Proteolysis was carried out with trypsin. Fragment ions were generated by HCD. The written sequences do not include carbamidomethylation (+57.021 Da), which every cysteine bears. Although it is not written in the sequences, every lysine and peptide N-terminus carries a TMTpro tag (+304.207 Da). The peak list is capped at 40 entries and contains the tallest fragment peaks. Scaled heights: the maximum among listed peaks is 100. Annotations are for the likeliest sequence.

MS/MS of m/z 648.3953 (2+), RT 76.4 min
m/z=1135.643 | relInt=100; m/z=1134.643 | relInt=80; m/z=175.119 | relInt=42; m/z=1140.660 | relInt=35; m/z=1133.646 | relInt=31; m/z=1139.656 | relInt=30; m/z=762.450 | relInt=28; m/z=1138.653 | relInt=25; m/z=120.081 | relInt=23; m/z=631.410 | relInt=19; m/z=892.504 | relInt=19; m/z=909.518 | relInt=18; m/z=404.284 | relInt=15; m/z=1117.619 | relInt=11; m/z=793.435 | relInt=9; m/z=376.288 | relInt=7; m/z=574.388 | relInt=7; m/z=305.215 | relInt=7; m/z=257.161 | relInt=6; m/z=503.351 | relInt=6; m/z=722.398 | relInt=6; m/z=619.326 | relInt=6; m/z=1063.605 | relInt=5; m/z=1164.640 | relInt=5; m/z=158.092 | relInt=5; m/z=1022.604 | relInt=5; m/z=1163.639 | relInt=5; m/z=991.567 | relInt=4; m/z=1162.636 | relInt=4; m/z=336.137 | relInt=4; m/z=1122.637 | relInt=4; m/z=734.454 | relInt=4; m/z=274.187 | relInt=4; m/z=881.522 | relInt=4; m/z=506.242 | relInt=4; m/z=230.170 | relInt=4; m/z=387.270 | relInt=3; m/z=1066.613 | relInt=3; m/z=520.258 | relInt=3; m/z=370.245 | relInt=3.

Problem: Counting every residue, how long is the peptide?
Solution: A total of 9 residues.

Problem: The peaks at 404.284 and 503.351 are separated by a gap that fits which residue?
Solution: The separation is 99.067, consistent with valine (V) at residue mass 99.068.

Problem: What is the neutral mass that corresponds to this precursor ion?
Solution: (m/z − 1.00728) × 2 = 1294.776 Da.

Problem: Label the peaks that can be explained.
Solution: 175.119 (y1), 274.187 (y2), 387.270 (y3), 722.398 (y6), 793.435 (y7), 892.504 (y8), 404.284 (b1), 503.351 (b2), 574.388 (b3), 631.410 (b4), 762.450 (b5), 909.518 (b6), 1022.604 (b7), 158.092 (y1-NH3), 257.161 (y2-NH3), 370.245 (y3-NH3), 376.288 (a1), 734.454 (a5), 881.522 (a6), 336.137 (int. GMF), 120.081 (imm(F)), 305.215 (intact tag)

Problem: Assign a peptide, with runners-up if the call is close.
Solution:
* VVAGMFLVR - confident

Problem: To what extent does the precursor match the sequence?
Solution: Theory gives m/z 648.3951; the error is then +0.3 ppm.

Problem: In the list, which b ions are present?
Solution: b1, b2, b3, b4, b5, b6 and b7.

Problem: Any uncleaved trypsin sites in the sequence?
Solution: No, none.

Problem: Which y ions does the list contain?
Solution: y1, y2, y3, y6, y7 and y8.